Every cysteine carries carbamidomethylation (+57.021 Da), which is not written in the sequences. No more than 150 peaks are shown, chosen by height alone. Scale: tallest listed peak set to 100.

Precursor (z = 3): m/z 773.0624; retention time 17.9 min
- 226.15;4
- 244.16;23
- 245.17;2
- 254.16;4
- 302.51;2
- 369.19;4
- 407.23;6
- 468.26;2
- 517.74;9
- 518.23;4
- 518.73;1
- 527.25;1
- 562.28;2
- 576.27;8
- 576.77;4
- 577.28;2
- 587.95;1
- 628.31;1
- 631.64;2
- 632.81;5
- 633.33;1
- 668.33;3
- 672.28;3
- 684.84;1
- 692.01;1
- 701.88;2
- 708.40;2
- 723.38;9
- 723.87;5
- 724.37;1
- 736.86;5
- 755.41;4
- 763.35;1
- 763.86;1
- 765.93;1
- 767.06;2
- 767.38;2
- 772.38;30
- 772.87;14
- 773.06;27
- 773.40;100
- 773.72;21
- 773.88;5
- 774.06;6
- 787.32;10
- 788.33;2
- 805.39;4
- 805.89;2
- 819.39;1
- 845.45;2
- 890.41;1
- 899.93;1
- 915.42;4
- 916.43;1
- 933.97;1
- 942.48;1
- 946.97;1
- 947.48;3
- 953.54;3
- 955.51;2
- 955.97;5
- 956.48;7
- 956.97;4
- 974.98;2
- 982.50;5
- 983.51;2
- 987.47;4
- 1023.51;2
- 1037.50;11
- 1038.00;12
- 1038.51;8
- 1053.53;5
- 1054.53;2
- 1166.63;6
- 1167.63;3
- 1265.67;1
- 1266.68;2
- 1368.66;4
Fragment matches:
  244.16 y2
  407.23 y3
  708.40 y6
  845.45 y7
  982.50 y8
  1053.53 y9
  1166.63 y10
  1265.67 y11
  701.88 y12 2+
  765.93 y13 2+
  974.98 y17 2+
  254.16 b2
  369.19 b3
  672.28 b6
  787.32 b7
  915.42 b8
  576.27 b10 2+
  632.81 b11 2+
  668.33 b12 2+
  736.86 b13 2+
  805.39 b14 2+
  955.97 b17 2+
  1037.50 b18 2+
  226.15 y2-H2O
  1023.51 y18-H2O 2+
  517.74 b9-H2O 2+
  890.41 b16-H2O 2+
  946.97 b17-H2O 2+
  947.48 b17-NH3 2+
  767.06 precursor-H2O 3+
  773.06 precursor 3+
  245.17 y2 isotope
  518.23 b9-H2O 2+ isotope
  518.73 b9-H2O 2+ 2nd isotope
  576.77 b10 2+ isotope
  577.28 b10 2+ 2nd isotope
  788.33 b7 isotope
  805.89 b14 2+ isotope
  983.51 y8 isotope
  1038.00 b18 2+ isotope
  1038.51 b18 2+ 2nd isotope
  1054.53 y9 isotope
  1167.63 y10 isotope
  1266.68 y11 isotope
First choice: RPDTSDDKHVIAHHSTIYPK (prob. 99%)
PTMs: none; Formula: C101H157N31O32; Calculated monoisotopic mass: 2316.1611 Da; Mass error: +1.8 ppm; Share of listed intensity explained: 47%; Observed mass: 2316.165 Da; Residues whose order the peaks leave open: R1-P2, T4-D6, S15-I17, P19-K20

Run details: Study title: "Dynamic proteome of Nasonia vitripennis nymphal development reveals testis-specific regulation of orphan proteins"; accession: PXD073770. The analysed material came from Nasonia vitripennis. Protein cleavage by trypsin. Instrument of acquisition: Q Exactive HF.